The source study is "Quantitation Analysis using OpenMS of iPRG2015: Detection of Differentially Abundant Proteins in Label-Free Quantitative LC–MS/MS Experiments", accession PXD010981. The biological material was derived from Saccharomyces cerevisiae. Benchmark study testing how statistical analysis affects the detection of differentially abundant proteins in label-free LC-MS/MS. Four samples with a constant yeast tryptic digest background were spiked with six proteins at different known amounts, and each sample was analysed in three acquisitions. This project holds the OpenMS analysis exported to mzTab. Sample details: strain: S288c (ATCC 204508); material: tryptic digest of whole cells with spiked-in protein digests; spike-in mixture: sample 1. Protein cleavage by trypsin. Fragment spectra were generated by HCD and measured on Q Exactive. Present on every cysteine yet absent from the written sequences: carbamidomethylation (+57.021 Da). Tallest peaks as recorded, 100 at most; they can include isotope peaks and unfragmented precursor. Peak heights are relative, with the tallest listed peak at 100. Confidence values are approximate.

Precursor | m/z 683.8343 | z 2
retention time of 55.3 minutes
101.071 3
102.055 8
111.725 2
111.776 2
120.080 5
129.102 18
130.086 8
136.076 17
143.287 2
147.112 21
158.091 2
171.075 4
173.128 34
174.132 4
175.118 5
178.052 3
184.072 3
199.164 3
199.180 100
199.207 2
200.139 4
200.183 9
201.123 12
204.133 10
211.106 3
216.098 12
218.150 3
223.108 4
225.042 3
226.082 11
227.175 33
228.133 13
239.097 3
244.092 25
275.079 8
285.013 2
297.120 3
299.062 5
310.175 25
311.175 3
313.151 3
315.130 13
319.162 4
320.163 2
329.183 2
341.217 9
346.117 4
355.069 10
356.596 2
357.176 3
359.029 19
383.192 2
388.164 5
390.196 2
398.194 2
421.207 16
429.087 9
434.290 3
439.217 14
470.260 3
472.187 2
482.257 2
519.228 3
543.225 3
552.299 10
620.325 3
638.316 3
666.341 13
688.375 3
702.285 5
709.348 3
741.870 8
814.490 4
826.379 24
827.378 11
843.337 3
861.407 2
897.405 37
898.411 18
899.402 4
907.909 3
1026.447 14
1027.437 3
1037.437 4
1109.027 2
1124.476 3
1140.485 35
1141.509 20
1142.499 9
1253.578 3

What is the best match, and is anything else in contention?
1. LLNEACNIEYK (0.99)

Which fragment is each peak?
- 102.055: immonium E
- 129.102: y1-18
- 130.086: y1-17
- 136.076: immonium Y
- 147.112: y1
- 199.180: a2
- 200.139: internal-LN-28
- 200.183: a2 13C
- 216.098: internal-NE-28
- 226.082: internal-NE-18
- 227.175: b2
- 228.133: internal-LN
- 244.092: internal-NE
- 275.079: internal-CN
- 297.120: internal-NEA-18
- 310.175: y2
- 311.175: y2 13C
- 315.130: internal-NEA
- 341.217: b3
- 346.117: internal-ACN
- 357.176: internal-LNE
- 388.164: internal-CNI
- 421.207: y3-18
- 439.217: y3
- 470.260: b4
- 552.299: y4
- 666.341: y5
- 826.379: y6
- 827.378: y6 13C
- 897.405: y7
- 898.411: y7 13C
- 1026.447: y8
- 1140.485: y9
- 1253.578: y10